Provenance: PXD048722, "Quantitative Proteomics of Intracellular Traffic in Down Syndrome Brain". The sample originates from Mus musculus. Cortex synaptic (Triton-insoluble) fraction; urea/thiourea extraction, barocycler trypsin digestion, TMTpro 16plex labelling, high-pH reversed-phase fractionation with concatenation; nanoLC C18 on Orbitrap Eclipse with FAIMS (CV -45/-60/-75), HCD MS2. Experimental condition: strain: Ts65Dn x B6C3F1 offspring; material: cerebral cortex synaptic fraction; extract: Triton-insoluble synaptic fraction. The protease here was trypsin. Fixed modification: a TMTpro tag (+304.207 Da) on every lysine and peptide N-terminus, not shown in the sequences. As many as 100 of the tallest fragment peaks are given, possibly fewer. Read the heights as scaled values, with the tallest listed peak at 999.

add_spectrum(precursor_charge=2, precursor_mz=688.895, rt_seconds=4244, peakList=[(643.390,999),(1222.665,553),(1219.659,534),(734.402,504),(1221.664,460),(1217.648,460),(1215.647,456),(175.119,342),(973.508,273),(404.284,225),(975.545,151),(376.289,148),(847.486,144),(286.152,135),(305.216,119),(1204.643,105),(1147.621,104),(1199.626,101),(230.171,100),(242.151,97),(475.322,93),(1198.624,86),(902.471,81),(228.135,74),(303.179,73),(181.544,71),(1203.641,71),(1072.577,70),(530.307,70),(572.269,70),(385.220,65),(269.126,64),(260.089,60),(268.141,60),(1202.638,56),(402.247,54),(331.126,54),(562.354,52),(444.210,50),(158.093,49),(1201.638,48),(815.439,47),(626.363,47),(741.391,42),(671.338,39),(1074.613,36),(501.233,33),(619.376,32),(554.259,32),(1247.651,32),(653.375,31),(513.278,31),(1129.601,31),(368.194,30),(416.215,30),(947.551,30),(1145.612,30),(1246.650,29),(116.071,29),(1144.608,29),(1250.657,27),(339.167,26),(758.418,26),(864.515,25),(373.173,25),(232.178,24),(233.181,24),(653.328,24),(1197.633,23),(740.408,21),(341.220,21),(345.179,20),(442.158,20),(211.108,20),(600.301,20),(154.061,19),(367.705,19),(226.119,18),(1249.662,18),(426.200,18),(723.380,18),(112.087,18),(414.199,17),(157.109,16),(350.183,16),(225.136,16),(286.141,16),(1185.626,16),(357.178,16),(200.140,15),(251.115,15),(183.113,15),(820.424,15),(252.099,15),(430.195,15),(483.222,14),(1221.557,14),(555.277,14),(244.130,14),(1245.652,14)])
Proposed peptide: VASGDLQVQR
How sure: secure
Other contenders: none in contention
Elemental formula: C52[13C]7H102N16[15N]2O19
Calculated monoisotopic mass: 1375.7744 Da
Cleavages seen: 9 of 9
Source protein: Immunoglobulin superfamily member 8 (Igsf8, Q8R366)
Protein positions: 93-102
Taxon: Mus musculus
Fragment ions: {"175.119": "y1", "303.179": "y2", "402.247": "y3", "530.307": "y4", "643.390": "y5", "758.418": "y6", "815.439": "y7", "902.471": "y8", "973.508": "y9", "404.284": "b1", "475.322": "b2", "562.354": "b3", "619.376": "b4", "734.402": "b5", "847.486": "b6", "975.545": "b7", "1074.613": "b8", "157.109": "y1-18", "158.093": "y1-17", "286.152": "y2-17", "385.220": "y3-17", "513.278": "y4-17", "626.363": "y5-17", "740.408": "y6-18", "741.391": "y6-17", "376.289": "a1", "947.551": "a7", "200.140": "internal QV-28", "228.135": "internal QV", "242.151": "internal LQ", "260.089": "internal SGD", "286.141": "internal GDL", "331.126": "internal ASGD", "341.220": "internal LQV", "357.178": "internal DLQ", "373.173": "internal SGDL", "414.199": "internal GDLQ", "112.087": "immonium R-17", "305.216": "tag ion"}